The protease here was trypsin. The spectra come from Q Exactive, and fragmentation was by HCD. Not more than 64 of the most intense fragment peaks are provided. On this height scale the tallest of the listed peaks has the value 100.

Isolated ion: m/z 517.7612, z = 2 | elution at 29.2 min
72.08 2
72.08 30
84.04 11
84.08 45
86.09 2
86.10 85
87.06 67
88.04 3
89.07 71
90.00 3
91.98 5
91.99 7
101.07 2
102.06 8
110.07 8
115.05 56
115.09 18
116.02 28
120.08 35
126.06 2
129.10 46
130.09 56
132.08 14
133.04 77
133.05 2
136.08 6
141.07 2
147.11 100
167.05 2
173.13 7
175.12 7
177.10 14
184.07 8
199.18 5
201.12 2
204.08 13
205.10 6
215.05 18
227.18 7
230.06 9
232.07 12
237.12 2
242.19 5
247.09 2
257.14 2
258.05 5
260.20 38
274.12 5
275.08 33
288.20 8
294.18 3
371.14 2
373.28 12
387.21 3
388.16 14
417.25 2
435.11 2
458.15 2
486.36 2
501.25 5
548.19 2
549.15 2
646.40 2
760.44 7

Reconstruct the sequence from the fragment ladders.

For precursor m/z 517.7612 and charge 2+: neutral mass 1033.508 Da.

y series | from C-terminus | start H2O + H+ (19.018):
y1 147.11: +128.09 = K
y2 260.20: +113.09 = L/I
y3 373.28: +113.08 = L/I
y4 486.36: +113.08 = L/I
y5 646.40: +160.04 = C(+57.02)
y6 760.44: +114.04 = N
Intact peptide (MH+) less the final y ion: 274.08 = possibly C(+57.02) + N (order not shown)

From a start of one proton (1.007), the b ions read from the N-terminal end:
b 115.05: +114.04 = perhaps N, or G + G
b 275.08: +160.03 = C(+57.02)
b 549.15: +274.07 = possibly C(+57.02) + N (order not shown)

So far the sequence reads [114.04]C(+57.02)NC(+57.02)LLLK, with masses in place of the unread parts. L stands for leucine or isoleucine, which have the same mass.

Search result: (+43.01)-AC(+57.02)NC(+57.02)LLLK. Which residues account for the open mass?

(+43.01)-A accounts for the 114.04 gap (calc. 114.043).
Calculated mass 1033.505 Da; observed 1033.508 Da.

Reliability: 90%
Labelled peaks: 147.11 -> y1+; 260.20 -> y2+; 373.28 -> y3+; 486.36 -> y4+; 646.40 -> y5+; 760.44 -> y6+; 115.05 -> b1+; 275.08 -> b2+; 549.15 -> b4+; 129.10 -> y1-H2O+; 130.09 -> y1-NH3+; 242.19 -> y2-H2O+; 87.06 -> a1+; 247.09 -> a2+; 199.18 -> int(LL-CO); 227.18 -> int(LL); 274.12 -> int(C(+57.02)L); 387.21 -> int(C(+57.02)LL); 388.16 -> int(NC(+57.02)L); 435.11 -> int(C(+57.02)NC(+57.02)); 501.25 -> int(NC(+57.02)LL); 548.19 -> int(C(+57.02)NC(+57.02)L); 84.08 -> imm(K-NH3); 86.10 -> imm(L/I); 133.04 -> imm(C(cam))